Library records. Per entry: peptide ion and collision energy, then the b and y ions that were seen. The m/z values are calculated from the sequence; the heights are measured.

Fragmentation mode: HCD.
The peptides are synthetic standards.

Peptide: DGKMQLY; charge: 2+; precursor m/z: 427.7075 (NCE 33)
173.056	3 b2
182.081	100 y1
280.628	3 b5^2
295.165	10 y2
301.151	15 b3
432.191	25 b4
560.250	53 b5
673.334	15 b6
682.359	3 y5

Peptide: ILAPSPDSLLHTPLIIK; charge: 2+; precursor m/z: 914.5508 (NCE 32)
147.113	20 y1
227.175	80 b2
260.197	30 y2
298.213	21 b3
373.281	8 y3
482.297	2 b5
486.365	2 y4
567.866	9 y10^2
583.418	36 y5
623.346	2 b12^2
671.872	6 b13^2
673.906	76 y12^2
684.465	20 y6
717.422	20 y13^2
728.414	4 b14^2
765.948	100 y14^2
781.409	3 b8
801.467	55 y15^2
821.524	29 y7
858.009	3 y16^2
934.608	19 y8
1047.693	5 y9
1134.724	11 y10
1144.636	4 b11
1245.684	5 b12
1249.751	6 y11
1342.737	7 b13
1346.804	31 y12
1433.836	13 y13
1455.821	5 b14
1530.889	35 y14
1568.905	4 b15
1601.926	9 y15

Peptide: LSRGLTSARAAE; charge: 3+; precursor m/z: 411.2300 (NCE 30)
148.060	18 y1
219.098	3 y2
414.246	11 b4
446.236	12 y4
471.778	9 b9^2
507.296	11 b10^2
516.283	9 y10^2
517.273	35 y5
527.330	28 b5
542.815	16 b11^2
559.799	100 y11^2
604.305	80 y6
628.378	7 b6
705.353	17 y7
875.458	3 y9

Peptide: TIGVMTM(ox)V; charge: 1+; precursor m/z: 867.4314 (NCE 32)
215.139	41 b2
265.122	96 y2
272.160	92 b3
366.169	100 y3
371.229	44 b4
497.210	39 y4
502.269	10 b5
596.278	2 y5
603.317	5 b6
653.300	7 y6
750.352	4 b7

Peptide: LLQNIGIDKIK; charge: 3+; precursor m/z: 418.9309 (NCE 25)
147.113	14 y1
227.175	27 b2
260.197	6 y2
308.705	2 y5^2
337.216	5 y6^2
355.234	8 b3
388.292	13 y3
393.758	10 y7^2
450.779	14 y8^2
469.277	21 b4
503.319	35 y4
514.809	87 y9^2
571.351	100 y10^2
616.403	19 y5
639.382	6 b6
673.424	79 y6
786.508	13 y7
900.551	25 y8

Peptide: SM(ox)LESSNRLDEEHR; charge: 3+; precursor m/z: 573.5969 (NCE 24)
175.119	1 y1
235.075	25 b2
312.178	3 y2
348.159	7 b3
477.201	3 b4
534.763	1 y8^2
570.263	2 y4
578.279	5 y9^2
621.795	23 y10^2
685.290	1 y5
686.316	42 y11^2
742.858	100 y12^2

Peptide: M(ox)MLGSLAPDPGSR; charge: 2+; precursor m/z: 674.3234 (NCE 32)
175.119	3 y1
279.083	30 b2
392.167	9 b3
416.225	100 y4
449.189	3 b4
531.252	2 y5
536.221	2 b5
628.305	21 y6
699.342	20 y7
812.426	11 y8
899.458	9 y9
956.480	31 y10
1069.564	26 y11

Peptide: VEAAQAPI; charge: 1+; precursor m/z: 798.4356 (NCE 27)
229.118	10 b2
229.155	43 y2
300.155	30 b3
300.192	13 y3
371.193	32 b4
428.250	3 y4
499.251	36 b5
570.288	100 b6
667.341	3 b7

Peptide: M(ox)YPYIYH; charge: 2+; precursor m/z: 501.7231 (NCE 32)
156.077	97 y1
311.106	12 b2
319.140	100 y2
346.674	29 y5^2
408.159	3 b3
432.224	26 y3
595.287	23 y4
692.340	73 y5
855.404	4 y6

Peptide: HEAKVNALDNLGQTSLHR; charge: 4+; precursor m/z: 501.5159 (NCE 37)
156.593	4 y2^2
175.119	59 y1
213.135	2 y3^2
256.651	5 y4^2
267.109	39 b2
307.174	8 y5^2
312.178	34 y2
338.146	9 b3
340.180	4 b6^2
375.698	12 b7^2
399.714	1 y7^2
421.554	2 b12^3
425.262	29 y3
432.240	11 b8^2
456.257	2 y8^2
466.241	8 b4
489.754	49 b9^2
512.294	77 y4
546.775	50 b10^2
565.309	5 b5
603.317	4 b11^2
613.342	100 y5
679.352	8 b6
741.400	31 y6
750.389	8 b7
798.422	47 y7
863.473	2 b8
911.506	2 y8
978.500	5 b9
1092.543	2 b10

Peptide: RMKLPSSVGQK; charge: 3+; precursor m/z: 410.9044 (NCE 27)
147.113	29 y1
265.168	47 b4^2
275.171	4 y2
288.149	7 b2
313.694	23 b5^2
332.193	23 y3
351.693	100 y7^2
357.210	18 b6^2
400.726	8 b7^2
408.235	4 y8^2
416.244	58 b3
431.261	17 y4
450.260	8 b8^2
478.771	10 b9^2
518.293	38 y5
529.328	68 b4
542.800	16 b10^2
605.325	64 y6
702.378	77 y7
800.445	3 b7
815.462	4 y8
956.535	4 b9

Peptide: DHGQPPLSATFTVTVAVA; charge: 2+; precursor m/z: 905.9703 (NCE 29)
189.123	22 y2
253.093	19 b2
260.160	11 y3
438.173	73 b4
502.743	16 b10^2
576.278	30 b11^2
626.801	92 b12^2
676.336	22 b13^2
726.859	100 b14^2
745.363	27 b7
776.394	27 b15^2
811.912	70 b16^2
861.446	38 b17^2
903.432	27 b9
1004.480	22 b10
1151.548	41 b11